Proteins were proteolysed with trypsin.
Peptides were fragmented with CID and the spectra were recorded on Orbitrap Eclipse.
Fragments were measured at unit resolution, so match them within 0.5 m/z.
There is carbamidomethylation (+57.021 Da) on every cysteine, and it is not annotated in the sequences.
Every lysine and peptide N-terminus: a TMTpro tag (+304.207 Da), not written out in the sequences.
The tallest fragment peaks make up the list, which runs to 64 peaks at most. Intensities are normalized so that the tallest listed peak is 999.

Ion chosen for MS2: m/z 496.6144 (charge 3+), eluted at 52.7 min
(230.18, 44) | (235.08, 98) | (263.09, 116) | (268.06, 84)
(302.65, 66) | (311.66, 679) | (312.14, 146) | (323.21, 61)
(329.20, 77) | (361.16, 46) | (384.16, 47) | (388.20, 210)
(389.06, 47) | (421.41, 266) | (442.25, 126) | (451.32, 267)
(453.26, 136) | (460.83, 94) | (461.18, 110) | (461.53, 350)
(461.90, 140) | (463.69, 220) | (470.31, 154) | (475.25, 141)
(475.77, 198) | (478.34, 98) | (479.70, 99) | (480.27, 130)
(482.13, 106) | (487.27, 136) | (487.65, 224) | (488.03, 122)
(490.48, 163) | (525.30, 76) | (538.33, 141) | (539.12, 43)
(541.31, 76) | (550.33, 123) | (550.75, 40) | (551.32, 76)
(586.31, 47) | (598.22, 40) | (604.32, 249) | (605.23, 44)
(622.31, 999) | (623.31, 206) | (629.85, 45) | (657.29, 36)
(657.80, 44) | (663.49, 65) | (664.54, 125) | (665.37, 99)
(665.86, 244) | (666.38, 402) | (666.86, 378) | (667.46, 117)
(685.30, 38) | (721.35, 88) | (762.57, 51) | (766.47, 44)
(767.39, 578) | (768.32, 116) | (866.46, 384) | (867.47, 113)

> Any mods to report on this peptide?
No, there is none to report.

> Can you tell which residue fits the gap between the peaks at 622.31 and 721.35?
With a residue mass of 99.07, valine (V) matches the gap of 99.04.

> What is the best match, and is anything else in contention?
ELGYVPHAAAR [very high, 99%]

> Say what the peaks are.
y6 = 622.31, y6^2+ = 311.66, b4 = 767.39, b5 = 866.46, b3 = 604.32, y4 = 388.20, y6 13C = 623.31, b4 13C = 768.32, y5^2+ = 263.09, b5 13C = 867.47, y7 = 721.35, y5 = 525.30, y4 13C = 389.06, y7^2+ = 361.16, b3 13C = 605.23, b7^2+ = 550.75, b10^2+ = 657.29

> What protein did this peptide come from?
Putative LacI-family transcriptional regulator (KY5_7473, A0A291QLA2), residues 57 to 67; it is shared, with other genes numbering 1.